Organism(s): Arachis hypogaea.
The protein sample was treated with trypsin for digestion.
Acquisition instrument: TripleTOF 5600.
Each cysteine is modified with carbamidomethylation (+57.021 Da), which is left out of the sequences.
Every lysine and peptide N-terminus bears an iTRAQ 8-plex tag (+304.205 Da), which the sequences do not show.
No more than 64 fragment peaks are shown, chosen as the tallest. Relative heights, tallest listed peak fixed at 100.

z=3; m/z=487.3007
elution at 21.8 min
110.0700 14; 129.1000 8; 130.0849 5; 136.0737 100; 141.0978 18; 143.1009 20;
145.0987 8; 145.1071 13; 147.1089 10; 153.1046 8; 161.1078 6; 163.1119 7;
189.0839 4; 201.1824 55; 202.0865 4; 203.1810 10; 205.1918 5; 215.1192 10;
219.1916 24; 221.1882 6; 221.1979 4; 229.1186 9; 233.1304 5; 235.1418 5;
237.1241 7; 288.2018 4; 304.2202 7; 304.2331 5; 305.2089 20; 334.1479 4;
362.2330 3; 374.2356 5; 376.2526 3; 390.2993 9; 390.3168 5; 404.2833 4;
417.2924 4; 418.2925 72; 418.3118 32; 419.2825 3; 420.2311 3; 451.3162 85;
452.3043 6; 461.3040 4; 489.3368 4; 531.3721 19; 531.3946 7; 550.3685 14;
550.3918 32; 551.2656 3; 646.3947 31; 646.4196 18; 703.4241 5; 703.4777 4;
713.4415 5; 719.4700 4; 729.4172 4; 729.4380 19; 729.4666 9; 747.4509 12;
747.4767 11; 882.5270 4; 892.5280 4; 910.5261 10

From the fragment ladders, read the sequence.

With m/z 487.3007 and charge 3+, the precursor has a neutral mass of 1458.880 Da.

The y-ion series, read from the C-terminus, with a start of 19.018 (water plus a proton):
y1 451.3162: +432.2984 = K(+304.21)
y2 550.3918: +99.0756 = V
y3 713.4415: +163.0497 = Y
Step from the final y ion to the whole peptide (MH+): 746.45 = a gap, not read here

The b-ion series, read from the N-terminus, with a start of 1.007 (one proton):
b1 418.2925: +417.2852 = L/I with the terminal +304.21
b2 531.3721: +113.0796 = L/I
b4 747.4509: +216.0788 = maybe D + T, or E + S; order not shown
b5 910.5261: +163.0752 = Y
Going from the last b ion to the whole peptide (MH+ minus water): 531.35 = maybe K(+304.21) + V; order not shown

From these steps alone: LL<gap 216.0788>YVK. Each L may be isoleucine.

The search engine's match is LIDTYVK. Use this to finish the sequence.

216.0788 Da is DT, whose residues add up to 216.075.
The whole peptide comes to 1458.891 Da, against 1458.880 measured.

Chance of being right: 0.99
Matched peaks: y1 (451.32), y2 (550.39), y3 (713.44), b1 (418.29), b2 (531.37), b3 (646.42), b4 (747.45), b5 (910.53), b4-H2O (729.44), a1 (390.30), internal ID (229.12), imm. Y (136.07), whole tag (305.21)